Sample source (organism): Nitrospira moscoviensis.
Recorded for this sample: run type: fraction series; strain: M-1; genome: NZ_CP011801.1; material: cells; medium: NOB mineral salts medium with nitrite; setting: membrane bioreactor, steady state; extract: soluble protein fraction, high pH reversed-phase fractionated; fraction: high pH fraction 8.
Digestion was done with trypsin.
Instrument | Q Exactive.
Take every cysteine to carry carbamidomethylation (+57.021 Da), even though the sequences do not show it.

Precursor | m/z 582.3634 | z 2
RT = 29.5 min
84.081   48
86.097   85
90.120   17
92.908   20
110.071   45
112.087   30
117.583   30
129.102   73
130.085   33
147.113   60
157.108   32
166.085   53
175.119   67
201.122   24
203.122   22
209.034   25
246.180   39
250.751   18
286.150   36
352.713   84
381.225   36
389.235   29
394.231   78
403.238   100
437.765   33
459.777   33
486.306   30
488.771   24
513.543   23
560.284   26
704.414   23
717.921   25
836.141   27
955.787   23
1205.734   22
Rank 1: RPLSLHTLVK
Estimated probability: 90%
Could also be: none
Mods: none; Calculated monoisotopic mass: 1162.7186 Da; Precursor error: -5.5 ppm; Intensity explained: 55%; Backbone bonds with an ion: 4 of 9; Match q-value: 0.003; Taxon: Nitrospira moscoviensis; Stretches of unproven order: R1-H6
Ion assignments:
| m/z | ion |
|---|---|
| 84.081 | K-17 immonium |
| 86.097 | L/I immonium |
| 110.071 | H immonium |
| 112.087 | R-17 immonium |
| 129.102 | y1-18 |
| 130.085 | y1-17 |
| 147.113 | y1 |
| 201.122 | int(LS) |
| 246.180 | y2 |
| 352.713 | b6(2+) |
| 394.231 | b7-18(2+) |
| 403.238 | b7(2+) |
| 459.777 | b8(2+) |
| 704.414 | b6 |